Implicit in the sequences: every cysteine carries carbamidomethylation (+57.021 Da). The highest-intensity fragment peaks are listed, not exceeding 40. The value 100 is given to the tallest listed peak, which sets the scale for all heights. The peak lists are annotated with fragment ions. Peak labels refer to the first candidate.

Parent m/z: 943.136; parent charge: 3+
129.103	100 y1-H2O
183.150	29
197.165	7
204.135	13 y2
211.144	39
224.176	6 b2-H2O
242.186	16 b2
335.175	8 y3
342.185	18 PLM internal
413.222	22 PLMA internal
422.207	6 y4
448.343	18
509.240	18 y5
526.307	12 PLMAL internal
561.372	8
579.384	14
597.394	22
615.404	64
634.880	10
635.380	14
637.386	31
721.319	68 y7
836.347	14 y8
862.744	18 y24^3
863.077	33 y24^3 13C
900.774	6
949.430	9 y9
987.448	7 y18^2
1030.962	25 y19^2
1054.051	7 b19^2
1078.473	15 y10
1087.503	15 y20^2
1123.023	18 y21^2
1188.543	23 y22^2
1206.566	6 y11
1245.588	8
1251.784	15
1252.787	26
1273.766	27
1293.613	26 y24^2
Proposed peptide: KLPLMALSTTMAESFKELDPDSSMGK - 99%
PTMs: none
Molecular formula: C122H203N29O41S3
Calculated mass: 2826.3853 Da
Explained intensity: 60%
Bonds covered: 15 of 25
Neutral mass: 2826.386 Da
Residues whose order the peaks leave open: K1-L2, P3-L4, T9-F15, P20-D21, G25-K26

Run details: The sample analysed here came from Homo sapiens. Protease used: trypsin. Method used for fragmentation: HCD.